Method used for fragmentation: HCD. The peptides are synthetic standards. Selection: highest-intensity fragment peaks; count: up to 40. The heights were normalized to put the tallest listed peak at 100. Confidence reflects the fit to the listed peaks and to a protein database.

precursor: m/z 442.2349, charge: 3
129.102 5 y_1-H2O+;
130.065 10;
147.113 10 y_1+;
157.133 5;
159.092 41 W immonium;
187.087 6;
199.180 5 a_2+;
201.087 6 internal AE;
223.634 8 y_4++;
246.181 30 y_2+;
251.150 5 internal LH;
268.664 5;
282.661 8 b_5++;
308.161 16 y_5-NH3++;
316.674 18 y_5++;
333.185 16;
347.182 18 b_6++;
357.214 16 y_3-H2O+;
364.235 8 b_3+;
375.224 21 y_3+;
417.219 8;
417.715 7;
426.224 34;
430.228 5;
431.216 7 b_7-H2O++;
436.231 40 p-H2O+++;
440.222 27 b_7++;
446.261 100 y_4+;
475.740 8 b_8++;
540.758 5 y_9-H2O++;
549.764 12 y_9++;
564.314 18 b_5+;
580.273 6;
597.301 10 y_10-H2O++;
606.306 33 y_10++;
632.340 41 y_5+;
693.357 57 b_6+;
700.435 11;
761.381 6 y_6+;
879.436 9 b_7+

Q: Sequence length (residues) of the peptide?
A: 11 residues in total.

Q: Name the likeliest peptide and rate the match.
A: LLHAEEWAEVK
Match confidence: 0.99

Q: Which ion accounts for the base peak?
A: m/z 446.261 represents y_4+, namely the last 4 residues (AEVK), charge 1+.

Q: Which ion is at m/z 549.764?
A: m/z 549.764: y_9++, the last 9 residues (HAEEWAEVK), charge 2+.

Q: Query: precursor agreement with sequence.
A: From the calculated m/z, 442.2347, an error of +0.4 ppm follows.